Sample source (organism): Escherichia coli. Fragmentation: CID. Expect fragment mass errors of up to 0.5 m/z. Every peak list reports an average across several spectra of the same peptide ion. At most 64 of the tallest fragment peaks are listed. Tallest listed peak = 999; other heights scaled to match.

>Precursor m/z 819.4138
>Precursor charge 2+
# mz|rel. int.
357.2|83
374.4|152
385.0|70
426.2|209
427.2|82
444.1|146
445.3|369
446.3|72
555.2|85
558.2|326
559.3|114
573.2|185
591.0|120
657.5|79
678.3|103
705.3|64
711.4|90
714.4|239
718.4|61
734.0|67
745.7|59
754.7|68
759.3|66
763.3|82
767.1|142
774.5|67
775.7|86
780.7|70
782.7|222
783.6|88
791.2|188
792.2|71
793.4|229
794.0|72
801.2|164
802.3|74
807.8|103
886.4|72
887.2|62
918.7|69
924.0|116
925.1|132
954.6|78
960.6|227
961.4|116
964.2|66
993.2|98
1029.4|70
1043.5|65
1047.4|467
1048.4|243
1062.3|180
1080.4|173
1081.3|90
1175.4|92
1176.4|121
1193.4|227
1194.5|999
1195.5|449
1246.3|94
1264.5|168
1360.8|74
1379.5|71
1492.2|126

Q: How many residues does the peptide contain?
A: Residues: 16.

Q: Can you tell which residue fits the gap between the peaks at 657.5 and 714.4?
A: Subtraction gives 56.9, which matches the residue mass of glycine (G) (57.0).

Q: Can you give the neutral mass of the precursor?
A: M = (m/z − 1.00728) × 2 = 1636.813 Da.

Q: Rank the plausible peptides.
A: ATDGVFSMDGVIANLK, probability 99%

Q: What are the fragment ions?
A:
ion	m/z
y11+	1194.5
y10+	1047.4
y11+ iso1	1195.5
y4+	445.3
y5+	558.2
y10+ iso1	1048.4
y7+	714.4
y9+	960.6
b12+	1193.4
b5-H2O+	426.2
b8-H2O+	791.2
b6-H2O+	573.2
b11-H2O+	1062.3
b11+	1080.4
b13+	1264.5
y3+	374.4
b5+	444.1
b6+	591.0
y9+ iso1	961.4
y5+ iso1	559.3
b7+	678.3
b12-H2O+	1175.4
b11+ iso1	1081.3
y3-NH3+	357.2
y6+	657.5
y4+ iso1	446.3
b8-H2O+ iso1	792.2
y10-H2O+	1029.4

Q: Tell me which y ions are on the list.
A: y3, y4, y5, y6, y7, y9, y10 and y11.

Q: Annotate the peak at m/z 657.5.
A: The ion at m/z 657.5 is y6+, corresponding to the last 6 residues (VIANLK), charge 1+.

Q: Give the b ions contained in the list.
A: b5, b6, b7, b11, b12 and b13.